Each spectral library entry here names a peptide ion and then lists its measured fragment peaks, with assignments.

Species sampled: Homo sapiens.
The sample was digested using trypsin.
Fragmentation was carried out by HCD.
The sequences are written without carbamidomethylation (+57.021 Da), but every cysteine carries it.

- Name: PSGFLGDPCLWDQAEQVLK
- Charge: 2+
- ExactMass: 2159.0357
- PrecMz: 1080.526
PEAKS
120.081: 112 [imm(F)]
129.102: 104 [y1-H2O]
147.113: 142 [y1]
185.092: 130 [b2]
224.103: 129 [b3-H2O]
242.114: 235 [b3]
258.091: 64 [internal PC]
260.197: 157 [y2]
286.140: 86 [internal LGD]
292.129: 95 [internal SGF]
318.181: 58 [internal GFL]
359.266: 86 [y3]
361.187: 526 [a4]
371.173: 86 [b4-H2O]
389.182: 485 [b4]
474.271: 245 [a5]
487.324: 107 [y4]
502.266: 250 [b5]
531.292: 68 [a6]
559.289: 105 [b6]
577.260: 57
616.366: 100 [y5]
656.304: 87 [b7-H2O]
672.281: 88 [internal PCLWD]
674.314: 999 [b7]
687.403: 112 [y6]
743.872: 111 [y12^2]
815.462: 172 [y7]
930.489: 221 [y8]
931.395: 67 [b9]
1000.415: 61
1044.487: 91 [b10]
1116.568: 242 [y9]
1128.478: 70
1227.547: 87
1229.663: 92 [y10]
1486.737: 904 [y12]
1601.762: 75 [y13]
1658.785: 233 [y14]
1772.876: 75
Conf.: 99%